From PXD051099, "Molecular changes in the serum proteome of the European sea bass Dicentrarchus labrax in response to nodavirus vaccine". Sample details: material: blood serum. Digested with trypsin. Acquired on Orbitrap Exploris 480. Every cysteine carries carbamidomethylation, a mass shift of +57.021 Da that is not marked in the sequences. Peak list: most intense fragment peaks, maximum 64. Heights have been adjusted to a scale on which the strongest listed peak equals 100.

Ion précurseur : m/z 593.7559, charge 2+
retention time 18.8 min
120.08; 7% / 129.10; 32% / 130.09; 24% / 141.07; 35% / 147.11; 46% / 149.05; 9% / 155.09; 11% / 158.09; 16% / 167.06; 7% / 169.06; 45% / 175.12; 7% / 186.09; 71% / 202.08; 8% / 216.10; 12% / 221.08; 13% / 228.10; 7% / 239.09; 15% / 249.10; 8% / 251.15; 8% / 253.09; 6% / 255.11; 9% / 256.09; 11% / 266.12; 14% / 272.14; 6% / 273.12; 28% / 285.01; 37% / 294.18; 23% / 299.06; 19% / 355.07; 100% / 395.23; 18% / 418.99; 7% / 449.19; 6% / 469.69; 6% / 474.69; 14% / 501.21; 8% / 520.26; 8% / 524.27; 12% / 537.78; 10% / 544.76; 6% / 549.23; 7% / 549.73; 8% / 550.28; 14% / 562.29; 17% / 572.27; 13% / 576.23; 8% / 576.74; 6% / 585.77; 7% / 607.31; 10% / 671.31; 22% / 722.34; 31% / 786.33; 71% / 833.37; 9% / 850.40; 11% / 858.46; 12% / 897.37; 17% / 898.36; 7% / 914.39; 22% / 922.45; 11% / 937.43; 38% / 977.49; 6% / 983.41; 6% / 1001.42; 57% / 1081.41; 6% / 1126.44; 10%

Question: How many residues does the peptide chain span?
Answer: Peptide length = 10 residues.

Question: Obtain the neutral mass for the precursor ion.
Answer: (m/z − 1.00728) × 2 = 1185.497 Da.

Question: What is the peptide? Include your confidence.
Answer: ANSQDM(+15.99)ETFK
Probability: 99%

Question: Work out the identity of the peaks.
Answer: 120.08 F immonium, 129.10 y1-H2O, 130.09 y1-NH3, 147.11 y1, 158.09 a2, 169.06 b2-NH3, 186.09 b2, 202.08 NS internal, 216.10 SQ internal, 255.11 b3-H2O, 256.09 b3-NH3, 273.12 b3, 294.18 y2, 395.23 y3, 449.19 y7-NH3²⁺, 501.21 y8²⁺, 524.27 y4, 549.23 y9-H2O²⁺, 549.73 y9-NH3²⁺, 607.31 y5-CH4SO, 671.31 y5, 722.34 y6-CH4SO, 786.33 y6, 850.40 y7-CH4SO, 897.37 y7-NH3, 914.39 y7, 937.43 y8-CH4SO, 983.41 y8-H2O, 1001.42 y8

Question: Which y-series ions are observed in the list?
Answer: y1, y2, y3, y4, y5, y6, y7 and y8.

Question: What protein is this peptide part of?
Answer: Inter-alpha-trypsin inhibitor heavy chain 2 (itih2, A0A8C4NZU9), residues 164 to 173.

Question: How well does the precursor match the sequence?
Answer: Computed m/z 593.7559, giving 0.0 ppm error.